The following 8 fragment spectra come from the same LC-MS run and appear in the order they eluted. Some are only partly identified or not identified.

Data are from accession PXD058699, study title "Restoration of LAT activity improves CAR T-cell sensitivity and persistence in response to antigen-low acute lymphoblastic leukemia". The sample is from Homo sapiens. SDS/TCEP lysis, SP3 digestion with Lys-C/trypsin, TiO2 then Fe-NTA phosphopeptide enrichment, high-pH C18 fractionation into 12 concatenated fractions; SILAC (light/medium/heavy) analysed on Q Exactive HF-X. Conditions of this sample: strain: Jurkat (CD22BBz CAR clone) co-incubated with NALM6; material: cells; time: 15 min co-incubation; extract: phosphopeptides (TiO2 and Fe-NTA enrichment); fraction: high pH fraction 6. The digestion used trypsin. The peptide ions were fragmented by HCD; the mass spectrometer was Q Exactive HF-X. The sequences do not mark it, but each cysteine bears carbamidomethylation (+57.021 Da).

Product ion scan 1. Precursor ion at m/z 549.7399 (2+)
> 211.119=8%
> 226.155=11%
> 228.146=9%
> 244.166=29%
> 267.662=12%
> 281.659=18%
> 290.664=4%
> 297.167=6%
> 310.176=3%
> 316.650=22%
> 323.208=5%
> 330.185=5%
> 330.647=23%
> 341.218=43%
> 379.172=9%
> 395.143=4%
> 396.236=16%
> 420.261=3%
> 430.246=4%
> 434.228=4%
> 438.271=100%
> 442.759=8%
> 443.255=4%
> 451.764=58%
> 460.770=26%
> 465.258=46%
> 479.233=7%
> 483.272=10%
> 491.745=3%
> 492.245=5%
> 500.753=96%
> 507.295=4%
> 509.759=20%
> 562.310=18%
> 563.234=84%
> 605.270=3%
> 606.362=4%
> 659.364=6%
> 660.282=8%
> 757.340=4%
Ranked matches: {"ARS(+79.97)VS(+79.97)PPPK": "99%"}
Assigned peaks:
> 211.119=8% b2-NH3+
> 226.155=11% y2-H2O+
> 228.146=9% b2+
> 244.166=29% y2+
> 267.662=12% unknown
> 281.659=18% unknown
> 290.664=4% unknown
> 297.167=6% b3-H3PO4+
> 310.176=3% unknown
> 316.650=22% unknown
> 323.208=5% y3-H2O+
> 330.185=5% unknown
> 330.647=23% b6-H3PO4++
> 341.218=43% y3+
> 379.172=9% b7-H3PO4++
> 395.143=4% b3+
> 396.236=16% b4-H3PO4+
> 420.261=3% y4-H2O+
> 430.246=4% unknown
> 434.228=4% unknown
> 438.271=100% y4+
> 442.759=8% unknown
> 443.255=4% unknown
> 451.764=58% unknown
> 460.770=26% unknown
> 465.258=46% unknown
> 479.233=7% unknown
> 483.272=10% unknown
> 491.745=3% unknown
> 492.245=5% unknown
> 500.753=96% precursor-H3PO4++
> 507.295=4% y5-H3PO4+
> 509.759=20% unknown
> 562.310=18% unknown
> 563.234=84% b5-H3PO4+
> 605.270=3% y5+
> 606.362=4% y6-H3PO4+
> 659.364=6% unknown
> 660.282=8% b6-H3PO4+
> 757.340=4% b7-H3PO4+

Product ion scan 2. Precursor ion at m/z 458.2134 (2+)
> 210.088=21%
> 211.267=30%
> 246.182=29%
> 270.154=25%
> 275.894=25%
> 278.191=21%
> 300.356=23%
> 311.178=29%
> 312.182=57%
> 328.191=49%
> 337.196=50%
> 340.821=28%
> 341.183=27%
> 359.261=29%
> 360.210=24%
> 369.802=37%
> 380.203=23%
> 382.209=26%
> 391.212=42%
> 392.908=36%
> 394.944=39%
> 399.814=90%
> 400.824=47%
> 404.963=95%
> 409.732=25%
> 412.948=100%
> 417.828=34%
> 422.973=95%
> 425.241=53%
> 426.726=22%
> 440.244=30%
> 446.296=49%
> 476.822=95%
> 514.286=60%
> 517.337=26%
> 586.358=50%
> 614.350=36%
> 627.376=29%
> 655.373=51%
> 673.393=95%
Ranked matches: {"GSSS(+79.97)ASIVK": "85%", "GSS(+79.97)SASIVK": "10%"}
Too few site-determining ions to place the modification firmly.
Assigned peaks under the best match:
> 210.088=21% unknown
> 211.267=30% unknown
> 246.182=29% y2+
> 270.154=25% unknown
> 275.894=25% unknown
> 278.191=21% unknown
> 300.356=23% unknown
> 311.178=29% unknown
> 312.182=57% unknown
> 328.191=49% unknown
> 337.196=50% y7-H3PO4++
> 340.821=28% unknown
> 341.183=27% unknown
> 359.261=29% y3+
> 360.210=24% unknown
> 369.802=37% unknown
> 380.203=23% unknown
> 382.209=26% unknown
> 391.212=42% unknown
> 392.908=36% unknown
> 394.944=39% unknown
> 399.814=90% unknown
> 400.824=47% unknown
> 404.963=95% unknown
> 409.732=25% unknown
> 412.948=100% unknown
> 417.828=34% unknown
> 422.973=95% unknown
> 425.241=53% unknown
> 426.726=22% unknown
> 440.244=30% unknown
> 446.296=49% y4+
> 476.822=95% unknown
> 514.286=60% unknown
> 517.337=26% y5+
> 586.358=50% y6-H3PO4+
> 614.350=36% unknown
> 627.376=29% unknown
> 655.373=51% unknown
> 673.393=95% y7-H3PO4+

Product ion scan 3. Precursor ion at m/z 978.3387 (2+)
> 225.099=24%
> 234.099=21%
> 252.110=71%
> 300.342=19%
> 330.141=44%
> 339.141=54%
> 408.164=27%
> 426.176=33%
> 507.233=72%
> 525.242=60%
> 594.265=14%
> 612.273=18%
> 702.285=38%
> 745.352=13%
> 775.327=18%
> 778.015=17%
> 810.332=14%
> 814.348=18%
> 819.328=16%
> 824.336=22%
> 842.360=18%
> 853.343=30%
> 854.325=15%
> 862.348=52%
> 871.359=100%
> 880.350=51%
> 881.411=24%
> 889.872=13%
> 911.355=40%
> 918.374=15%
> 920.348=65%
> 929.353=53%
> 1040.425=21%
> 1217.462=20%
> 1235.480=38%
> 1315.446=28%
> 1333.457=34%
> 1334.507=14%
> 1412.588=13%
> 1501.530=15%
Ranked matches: {"GGHSSVSTES(+79.97)ESSS(+79.97)FHSS": "25%", "GGHSSVSTES(+79.97)ESS(+79.97)SFHSS": "15%", "GGHSSVSTES(+79.97)ES(+79.97)SSFHSS": "10%", "GGHSSVSTESESS(+79.97)S(+79.97)FHSS": "10%"}
Too few site-determining ions to place the modification firmly.
Assigned peaks under the best match:
> 225.099=24% internal-HS
> 234.099=21% b3-H2O+
> 252.110=71% b3+
> 300.342=19% unknown
> 330.141=44% y3+
> 339.141=54% b4+
> 408.164=27% b5-H2O+
> 426.176=33% b5+
> 507.233=72% b6-H2O+
> 525.242=60% b6+
> 594.265=14% b7-H2O+
> 612.273=18% b7+
> 702.285=38% unknown
> 745.352=13% unknown
> 775.327=18% unknown
> 778.015=17% unknown
> 810.332=14% unknown
> 814.348=18% unknown
> 819.328=16% unknown
> 824.336=22% unknown
> 842.360=18% b9+
> 853.343=30% unknown
> 854.325=15% unknown
> 862.348=52% unknown
> 871.359=100% unknown
> 880.350=51% unknown
> 881.411=24% unknown
> 889.872=13% unknown
> 911.355=40% unknown
> 918.374=15% unknown
> 920.348=65% unknown
> 929.353=53% precursor-H3PO4++
> 1040.425=21% b11-H3PO4+
> 1217.462=20% unknown
> 1235.480=38% unknown
> 1315.446=28% unknown
> 1333.457=34% y12-H3PO4+
> 1334.507=14% unknown
> 1412.588=13% unknown
> 1501.530=15% unknown

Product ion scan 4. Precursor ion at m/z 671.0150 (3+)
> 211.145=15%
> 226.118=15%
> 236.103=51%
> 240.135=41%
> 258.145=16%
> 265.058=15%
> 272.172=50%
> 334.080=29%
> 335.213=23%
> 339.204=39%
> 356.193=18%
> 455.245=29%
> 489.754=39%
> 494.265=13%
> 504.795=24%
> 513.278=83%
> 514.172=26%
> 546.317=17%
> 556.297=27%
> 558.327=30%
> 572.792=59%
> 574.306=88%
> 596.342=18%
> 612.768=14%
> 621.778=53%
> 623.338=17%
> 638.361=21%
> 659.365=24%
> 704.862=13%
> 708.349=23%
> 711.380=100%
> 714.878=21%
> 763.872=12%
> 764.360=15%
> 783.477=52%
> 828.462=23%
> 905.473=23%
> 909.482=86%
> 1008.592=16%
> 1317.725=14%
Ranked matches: {"KEPIQPET(+79.97)PQPKPSVQK": "90%"}
Assigned peaks:
> 211.145=15% unknown
> 226.118=15% unknown
> 236.103=51% unknown
> 240.135=41% b2-H2O+
> 258.145=16% b2+
> 265.058=15% unknown
> 272.172=50% unknown
> 334.080=29% unknown
> 335.213=23% unknown
> 339.204=39% internal-PIQ
> 356.193=18% unknown
> 455.245=29% unknown
> 489.754=39% unknown
> 494.265=13% unknown
> 504.795=24% y9++
> 513.278=83% unknown
> 514.172=26% unknown
> 546.317=17% y10-H3PO4++
> 556.297=27% unknown
> 558.327=30% y5+
> 572.792=59% unknown
> 574.306=88% unknown
> 596.342=18% b5+
> 612.768=14% unknown
> 621.778=53% unknown
> 623.338=17% unknown
> 638.361=21% precursor-H3PO4+++
> 659.365=24% y12-H3PO4++
> 704.862=13% unknown
> 708.349=23% y12++
> 711.380=100% unknown
> 714.878=21% unknown
> 763.872=12% y13-NH3++
> 764.360=15% unknown
> 783.477=52% y7+
> 828.462=23% y15-H3PO4++
> 905.473=23% b8-H3PO4+
> 909.482=86% unknown
> 1008.592=16% y9+
> 1317.725=14% y12-H3PO4+

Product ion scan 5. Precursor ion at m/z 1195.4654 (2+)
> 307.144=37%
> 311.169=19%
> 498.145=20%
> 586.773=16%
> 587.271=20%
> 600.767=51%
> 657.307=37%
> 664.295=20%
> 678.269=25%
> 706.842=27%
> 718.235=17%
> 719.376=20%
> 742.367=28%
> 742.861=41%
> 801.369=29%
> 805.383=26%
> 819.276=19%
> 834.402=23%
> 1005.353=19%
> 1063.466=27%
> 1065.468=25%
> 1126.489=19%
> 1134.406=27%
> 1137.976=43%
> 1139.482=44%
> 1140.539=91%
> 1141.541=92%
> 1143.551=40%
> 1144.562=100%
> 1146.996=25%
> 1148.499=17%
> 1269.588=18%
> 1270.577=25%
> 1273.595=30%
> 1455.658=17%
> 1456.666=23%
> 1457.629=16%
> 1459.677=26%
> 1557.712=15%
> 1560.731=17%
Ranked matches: {"GY(+79.97)TSDDDTWEPEIHLEDCK": "35%", "GYTS(+79.97)DDDTWEPEIHLEDCK": "25%", "GYT(+79.97)SDDDTWEPEIHLEDCK": "15%", "GYTSDDDT(+79.97)WEPEIHLEDCK": "10%"}
Too few site-determining ions to place the modification firmly.
Assigned peaks under the best match:
> 307.144=37% y2+
> 311.169=19% unknown
> 498.145=20% unknown
> 586.773=16% unknown
> 587.271=20% unknown
> 600.767=51% unknown
> 657.307=37% unknown
> 664.295=20% y5+
> 678.269=25% unknown
> 706.842=27% unknown
> 718.235=17% unknown
> 719.376=20% unknown
> 742.367=28% unknown
> 742.861=41% unknown
> 801.369=29% y6+
> 805.383=26% unknown
> 819.276=19% unknown
> 834.402=23% unknown
> 1005.353=19% unknown
> 1063.466=27% unknown
> 1065.468=25% unknown
> 1126.489=19% unknown
> 1134.406=27% unknown
> 1137.976=43% unknown
> 1139.482=44% unknown
> 1140.539=91% y9+
> 1141.541=92% y9+ iso1
> 1143.551=40% unknown
> 1144.562=100% unknown
> 1146.996=25% unknown
> 1148.499=17% unknown
> 1269.588=18% y10+
> 1270.577=25% unknown
> 1273.595=30% unknown
> 1455.658=17% y11+
> 1456.666=23% y11+ iso1
> 1457.629=16% unknown
> 1459.677=26% unknown
> 1557.712=15% unknown
> 1560.731=17% unknown

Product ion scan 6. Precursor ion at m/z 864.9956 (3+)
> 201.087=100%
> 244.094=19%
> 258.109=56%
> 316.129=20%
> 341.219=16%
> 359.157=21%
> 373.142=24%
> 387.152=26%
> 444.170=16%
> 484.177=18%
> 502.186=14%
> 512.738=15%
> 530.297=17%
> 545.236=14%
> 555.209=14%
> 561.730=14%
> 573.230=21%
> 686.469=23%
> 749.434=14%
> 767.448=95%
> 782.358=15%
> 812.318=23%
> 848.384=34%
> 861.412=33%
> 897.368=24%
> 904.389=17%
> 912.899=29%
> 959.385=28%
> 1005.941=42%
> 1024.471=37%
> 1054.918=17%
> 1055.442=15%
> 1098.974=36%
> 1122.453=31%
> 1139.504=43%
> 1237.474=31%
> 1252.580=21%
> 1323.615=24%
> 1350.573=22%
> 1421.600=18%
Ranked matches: {"AEGEWEDQEALDYFS(+79.97)DKES(+79.97)GK": "98%"}
Assigned peaks:
> 201.087=100% b2+
> 244.094=19% internal-DQ
> 258.109=56% b3+
> 316.129=20% internal-EW
> 341.219=16% unknown
> 359.157=21% a4+
> 373.142=24% unknown
> 387.152=26% b4+
> 444.170=16% internal-DQEA
> 484.177=18% unknown
> 502.186=14% unknown
> 512.738=15% unknown
> 530.297=17% y5-H3PO4+
> 545.236=14% a5+
> 555.209=14% b5-H2O+
> 561.730=14% y9-H3PO4++
> 573.230=21% b5+
> 686.469=23% unknown
> 749.434=14% unknown
> 767.448=95% unknown
> 782.358=15% unknown
> 812.318=23% y7-H3PO4+
> 848.384=34% unknown
> 861.412=33% unknown
> 897.368=24% y15-H3PO4++
> 904.389=17% unknown
> 912.899=29% unknown
> 959.385=28% y8-H3PO4+
> 1005.941=42% unknown
> 1024.471=37% unknown
> 1054.918=17% y17-H3PO4++
> 1055.442=15% unknown
> 1098.974=36% unknown
> 1122.453=31% y9-H3PO4+
> 1139.504=43% unknown
> 1237.474=31% y10-H3PO4+
> 1252.580=21% unknown
> 1323.615=24% unknown
> 1350.573=22% y11-H3PO4+
> 1421.600=18% y12-H3PO4+

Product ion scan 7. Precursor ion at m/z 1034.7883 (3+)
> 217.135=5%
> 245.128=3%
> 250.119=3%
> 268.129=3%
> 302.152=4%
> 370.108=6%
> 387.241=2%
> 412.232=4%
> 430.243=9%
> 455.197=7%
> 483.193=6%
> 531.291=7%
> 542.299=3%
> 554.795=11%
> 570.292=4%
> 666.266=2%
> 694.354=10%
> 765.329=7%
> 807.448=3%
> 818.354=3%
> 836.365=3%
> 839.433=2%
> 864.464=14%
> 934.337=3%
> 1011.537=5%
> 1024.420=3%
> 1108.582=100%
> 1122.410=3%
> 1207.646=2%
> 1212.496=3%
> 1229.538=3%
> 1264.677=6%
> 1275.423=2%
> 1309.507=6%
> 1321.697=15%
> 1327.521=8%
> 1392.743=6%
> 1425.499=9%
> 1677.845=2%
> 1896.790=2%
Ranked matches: {"SRS(+79.97)VSS(+79.97)VAGMGMDPSTAGGVPFGLYTPASR": "25%", "SRS(+79.97)VS(+79.97)SVAGMGMDPSTAGGVPFGLYTPASR": "25%", "S(+79.97)RSVSS(+79.97)VAGMGMDPSTAGGVPFGLYTPASR": "20%", "S(+79.97)RSVS(+79.97)SVAGMGMDPSTAGGVPFGLYTPASR": "15%"}
Too few site-determining ions to place the modification firmly.
Assigned peaks under the best match:
> 217.135=5% unknown
> 245.128=3% y2-NH3+
> 250.119=3% unknown
> 268.129=3% unknown
> 302.152=4% internal-PFG
> 370.108=6% unknown
> 387.241=2% unknown
> 412.232=4% b4-H3PO4+
> 430.243=9% y4+
> 455.197=7% unknown
> 483.193=6% unknown
> 531.291=7% y5+
> 542.299=3% unknown
> 554.795=11% y10++
> 570.292=4% unknown
> 666.266=2% b6-H3PO4+
> 694.354=10% y6+
> 765.329=7% b7-H3PO4+
> 807.448=3% y7+
> 818.354=3% unknown
> 836.365=3% b8-H3PO4+
> 839.433=2% y17++
> 864.464=14% y8+
> 934.337=3% b8+
> 1011.537=5% y9+
> 1024.420=3% b10-H3PO4+
> 1108.582=100% y10+
> 1122.410=3% b10+
> 1207.646=2% y11+
> 1212.496=3% b12-H3PO4+
> 1229.538=3% unknown
> 1264.677=6% y12+
> 1275.423=2% unknown
> 1309.507=6% unknown
> 1321.697=15% y13+
> 1327.521=8% b13-H3PO4+
> 1392.743=6% y14+
> 1425.499=9% b13+
> 1677.845=2% unknown
> 1896.790=2% b20-H3PO4+

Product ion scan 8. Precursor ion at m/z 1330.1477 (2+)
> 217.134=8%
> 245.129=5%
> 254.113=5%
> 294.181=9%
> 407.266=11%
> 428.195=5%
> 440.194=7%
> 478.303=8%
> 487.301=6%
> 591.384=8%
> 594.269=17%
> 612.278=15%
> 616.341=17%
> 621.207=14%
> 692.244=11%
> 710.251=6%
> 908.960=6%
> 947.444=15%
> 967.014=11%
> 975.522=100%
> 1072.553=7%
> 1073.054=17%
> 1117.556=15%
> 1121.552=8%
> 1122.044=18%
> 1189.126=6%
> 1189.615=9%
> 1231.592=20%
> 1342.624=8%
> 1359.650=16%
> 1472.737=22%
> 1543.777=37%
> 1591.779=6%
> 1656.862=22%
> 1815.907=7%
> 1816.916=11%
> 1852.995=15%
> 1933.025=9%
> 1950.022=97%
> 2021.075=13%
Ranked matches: {"SPS(+79.97)WTAPPVIALQNGLSEDEALQR": "55%", "S(+79.97)PSWTAPPVIALQNGLSEDEALQR": "40%"}
Too few site-determining ions to place the modification firmly.
Assigned peaks under the best match:
> 217.134=8% unknown
> 245.129=5% unknown
> 254.113=5% b3-H3PO4+
> 294.181=9% internal-PPV
> 407.266=11% internal-PPVI
> 428.195=5% unknown
> 440.194=7% b4-H3PO4+
> 478.303=8% internal-PPVIA
> 487.301=6% y4+
> 591.384=8% internal-PPVIAL
> 594.269=17% unknown
> 612.278=15% b6-H3PO4+
> 616.341=17% y5+
> 621.207=14% b5-H2O+
> 692.244=11% b6-H2O+
> 710.251=6% b6+
> 908.960=6% unknown
> 947.444=15% y8+
> 967.014=11% y18-NH3++
> 975.522=100% y18++
> 1072.553=7% unknown
> 1073.054=17% unknown
> 1117.556=15% y10+
> 1121.552=8% unknown
> 1122.044=18% unknown
> 1189.126=6% y22-H3PO4++
> 1189.615=9% unknown
> 1231.592=20% y11+
> 1342.624=8% y12-NH3+
> 1359.650=16% y12+
> 1472.737=22% y13+
> 1543.777=37% y14+
> 1591.779=6% unknown
> 1656.862=22% y15+
> 1815.907=7% unknown
> 1816.916=11% unknown
> 1852.995=15% y17+
> 1933.025=9% y18-NH3+
> 1950.022=97% y18+
> 2021.075=13% y19+